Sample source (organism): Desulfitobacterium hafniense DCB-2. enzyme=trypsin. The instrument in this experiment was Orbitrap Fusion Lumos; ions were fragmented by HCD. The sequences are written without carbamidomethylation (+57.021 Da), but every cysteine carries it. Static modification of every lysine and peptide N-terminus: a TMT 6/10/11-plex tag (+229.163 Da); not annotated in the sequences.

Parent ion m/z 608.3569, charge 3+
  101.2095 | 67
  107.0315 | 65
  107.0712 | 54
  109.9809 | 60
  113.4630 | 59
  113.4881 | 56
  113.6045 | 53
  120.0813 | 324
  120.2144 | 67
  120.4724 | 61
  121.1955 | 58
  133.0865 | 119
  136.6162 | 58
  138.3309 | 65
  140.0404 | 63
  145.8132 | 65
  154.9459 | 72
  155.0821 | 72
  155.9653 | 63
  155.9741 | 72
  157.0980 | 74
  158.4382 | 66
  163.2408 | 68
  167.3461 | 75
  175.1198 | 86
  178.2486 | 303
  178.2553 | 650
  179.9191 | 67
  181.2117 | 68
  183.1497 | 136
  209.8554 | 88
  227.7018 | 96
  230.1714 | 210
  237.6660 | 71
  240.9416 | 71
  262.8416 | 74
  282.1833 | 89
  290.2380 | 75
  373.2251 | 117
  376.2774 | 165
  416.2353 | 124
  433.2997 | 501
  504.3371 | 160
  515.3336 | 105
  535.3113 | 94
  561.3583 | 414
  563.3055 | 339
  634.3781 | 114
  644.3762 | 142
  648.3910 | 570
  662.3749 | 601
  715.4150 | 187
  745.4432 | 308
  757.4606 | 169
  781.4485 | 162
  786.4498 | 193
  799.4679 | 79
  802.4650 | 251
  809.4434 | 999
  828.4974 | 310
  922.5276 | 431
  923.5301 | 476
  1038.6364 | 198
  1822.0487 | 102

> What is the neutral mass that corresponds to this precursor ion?
Neutral mass = 3 × (m/z − 1.00728) = 1822.049 Da.

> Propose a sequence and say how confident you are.
- GEFVFLVGPSGAGK (secure)

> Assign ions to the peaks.
y1 +K (376.2774), y2 +G (433.2997), y3 +A (504.3371), y4 +G (561.3583), y5 +S (648.3910), y6 +P (745.4432), y6(2+) (373.2251), y7 +G (802.4650), b2 +GE (416.2353), b3 +F (563.3055), b4 +V (662.3749), b5 +F (809.4434), b6 +L (922.5276), a3 (535.3113), a4 (634.3781), a5 (781.4485), int GP (155.0821), int VG (157.0980), imm F (120.0813), whole tag (230.1714), b6 iso1 (923.5301)
Likely interfering peptide: GGLTTGAPIALEIINR, 3+, precursor 609.03. Ions: y1 (175.1198), y4 (515.3336), y5 (644.3762), y6 (757.4606), y7 (828.4974), y9 (1038.6364)